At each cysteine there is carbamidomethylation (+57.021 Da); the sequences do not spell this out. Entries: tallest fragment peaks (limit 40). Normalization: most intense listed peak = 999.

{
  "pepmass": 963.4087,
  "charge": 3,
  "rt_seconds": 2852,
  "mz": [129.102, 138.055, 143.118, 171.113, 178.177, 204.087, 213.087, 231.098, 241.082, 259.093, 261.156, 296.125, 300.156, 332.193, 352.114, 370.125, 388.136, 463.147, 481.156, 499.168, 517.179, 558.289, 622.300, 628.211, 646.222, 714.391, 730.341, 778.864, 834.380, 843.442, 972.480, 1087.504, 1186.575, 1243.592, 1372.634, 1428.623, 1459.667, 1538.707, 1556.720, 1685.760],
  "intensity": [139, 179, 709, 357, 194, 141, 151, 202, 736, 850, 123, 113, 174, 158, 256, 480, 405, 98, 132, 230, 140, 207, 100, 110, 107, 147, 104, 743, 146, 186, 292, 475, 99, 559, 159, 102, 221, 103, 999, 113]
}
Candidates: {"GLEEEEEEEEEPSEGVDEERPEAGGK": "high, 99%"}
Formula: C116H178N30O56
Cleavages seen: 14 of 25
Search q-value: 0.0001
Protein match: GRB10-interacting GYF protein 1 (Gigyf1, Q99MR1)
Taxon: Mus musculus
Neutral mass: 2887.204 Da
Peak labels:
261.16  y3 +GGK
332.19  y4 +A
558.29  y6 +PE
714.39  y7 +R
972.48  y9 +EE
1087.50  y10 +D
1186.58  y11 +V
1243.59  y12 +G
622.30  y12^2
1372.63  y13 +E
1459.67  y14 +S
730.34  y14^2
1556.72  y15 +P
778.86  y15^2
1685.76  y16 +E
171.11  b2 +GL
300.16  b3 +E
129.10  y1-H2O
1538.71  y15-H2O
834.38  y16-H2O^2
143.12  a2
231.10  EE-CO internal
241.08  EE-H2O internal
259.09  EE internal
370.13  EEE-H2O internal
388.14  EEE internal
517.18  EEEE internal

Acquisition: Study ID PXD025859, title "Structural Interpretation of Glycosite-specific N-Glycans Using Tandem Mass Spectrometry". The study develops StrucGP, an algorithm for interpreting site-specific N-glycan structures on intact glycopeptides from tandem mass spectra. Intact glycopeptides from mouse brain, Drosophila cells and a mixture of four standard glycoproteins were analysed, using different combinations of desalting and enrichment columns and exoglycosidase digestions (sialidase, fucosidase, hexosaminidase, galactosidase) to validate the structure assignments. Experimental condition: organism: Mus musculus; material: brain; treatment: hexosaminidase. enzyme=trypsin. Instrument and fragmentation method: Orbitrap Fusion Lumos, HCD.